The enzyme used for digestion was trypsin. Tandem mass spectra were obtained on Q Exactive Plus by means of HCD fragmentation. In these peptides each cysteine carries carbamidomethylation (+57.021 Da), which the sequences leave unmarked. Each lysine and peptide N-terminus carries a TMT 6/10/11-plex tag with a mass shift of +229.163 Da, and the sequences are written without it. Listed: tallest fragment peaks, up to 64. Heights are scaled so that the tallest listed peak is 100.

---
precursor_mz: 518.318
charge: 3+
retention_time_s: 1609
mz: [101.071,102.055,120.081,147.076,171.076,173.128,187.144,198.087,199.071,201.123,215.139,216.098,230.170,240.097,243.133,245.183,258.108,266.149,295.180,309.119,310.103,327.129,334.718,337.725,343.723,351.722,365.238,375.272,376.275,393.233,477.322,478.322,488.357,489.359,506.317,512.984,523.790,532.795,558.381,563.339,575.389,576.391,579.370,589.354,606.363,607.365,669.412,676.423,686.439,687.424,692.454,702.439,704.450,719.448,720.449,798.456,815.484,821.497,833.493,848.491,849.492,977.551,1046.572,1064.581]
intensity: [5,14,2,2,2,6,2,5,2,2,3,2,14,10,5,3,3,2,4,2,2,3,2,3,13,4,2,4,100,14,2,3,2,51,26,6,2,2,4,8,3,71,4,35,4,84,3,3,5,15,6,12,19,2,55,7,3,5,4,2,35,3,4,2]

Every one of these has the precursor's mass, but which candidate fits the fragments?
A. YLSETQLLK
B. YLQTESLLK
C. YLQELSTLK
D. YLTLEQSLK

Select D (YLTLEQSLK). Looking at matched b and y ions, we get 6 for A, 6 for B, 6 for C and 13 for D.

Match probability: 99%
Labelled peaks:
101.071,Q immonium
102.055,E immonium
173.128,SL-CO internal
187.144,LT-CO internal
198.087,QS-H2O internal
201.123,SL internal
215.139,LT internal
216.098,QS internal
230.170,intact tag
240.097,EQ-H2O internal
243.133,LE internal
245.183,y2²⁺
258.108,EQ internal
343.723,y4-H2O²⁺
365.238,a1
376.275,y1
393.233,b1
478.322,a2
489.359,y2
506.317,b2
558.381,y3-H2O
576.391,y3
579.370,a3
589.354,b3-H2O
607.365,b3
686.439,y4-H2O
687.424,y4-NH3
692.454,a4
702.439,b4-H2O
704.450,y4
720.449,b4
815.484,y5-H2O
821.497,a5
833.493,y5
849.492,b5
977.551,b6
1046.572,b7-H2O
1064.581,b7